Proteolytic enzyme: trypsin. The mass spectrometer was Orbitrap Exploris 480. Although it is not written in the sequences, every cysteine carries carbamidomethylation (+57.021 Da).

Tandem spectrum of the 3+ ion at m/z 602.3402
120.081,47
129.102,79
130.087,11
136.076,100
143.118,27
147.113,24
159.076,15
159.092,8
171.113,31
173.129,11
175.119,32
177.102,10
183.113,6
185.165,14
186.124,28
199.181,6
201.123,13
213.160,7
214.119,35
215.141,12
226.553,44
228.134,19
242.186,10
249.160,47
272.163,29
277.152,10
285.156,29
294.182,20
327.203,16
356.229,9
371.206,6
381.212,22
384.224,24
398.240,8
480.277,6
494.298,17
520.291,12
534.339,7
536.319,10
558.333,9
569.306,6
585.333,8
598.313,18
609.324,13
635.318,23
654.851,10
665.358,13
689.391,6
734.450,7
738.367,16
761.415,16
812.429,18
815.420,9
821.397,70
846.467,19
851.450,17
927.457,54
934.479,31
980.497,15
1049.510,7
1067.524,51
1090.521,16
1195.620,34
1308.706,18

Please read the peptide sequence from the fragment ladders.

Precursor m/z 602.3402 at 3+ works out to 1803.999 Da neutral mass.

y series, reading in from the C-terminus, initial value water plus a proton (19.018):
y1 147.113: +128.095 = K
y2 294.182: +147.069 = F
y3 381.212: +87.030 = S
y4 494.298: +113.086 = L/I
y5 609.324: +115.026 = D
y6 738.367: +129.043 = E
y7 851.450: +113.083 = L/I
y8 980.497: +129.047 = E
y9 1067.524: +87.027 = S
y10 1195.620: +128.096 = K
y11 1308.706: +113.086 = L/I
End of the y ladder to MH+: 496.30 = unidentified residues

The b series goes from the N-terminus, and its starting value is a proton (1.007):
b2 171.113: +170.106 = tentatively A + V, or G + L/I, order unknown
b4 398.240: +227.127 = tentatively A + R, or L/I + N, or Q + V, order unknown

Given the precursor mass, the b ion at 398.240 and the y ion at 1308.706 break bonds that are 99.07 apart: V

What the steps support is [170.106 Da][227.127 Da]VLKSELEDLSFK; they leave the rest open. I and L are not distinguished.

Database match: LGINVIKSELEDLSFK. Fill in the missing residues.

170.106 = LG (calculated 170.106)
227.127 = IN (calculated 227.127)
Its calculated mass is 1803.998 Da, and the precursor gives 1803.999.

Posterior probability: 0.99
Marked peaks:
120.081 → immonium F
129.102 → y1-H2O
130.087 → y1-NH3
143.118 → a2
147.113 → y1
171.113 → b2
277.152 → y2-NH3
285.156 → int. GIN
294.182 → y2
327.203 → int. INV
381.212 → y3
384.224 → int. GINV
398.240 → b4
480.277 → b5-NH3
494.298 → y4
598.313 → y10++
609.324 → y5
654.851 → y11++
738.367 → y6
761.415 → y13++
846.467 → y15++
851.450 → y7
980.497 → y8
1049.510 → y9-H2O
1067.524 → y9
1195.620 → y10
1308.706 → y11
Probable second peptide in the scan: LYDFETFLR, 2+, precursor 602.31. Ions: y1 175.119, y4 536.319, y5 665.358, y6 812.429, y7 927.457, y8 1090.521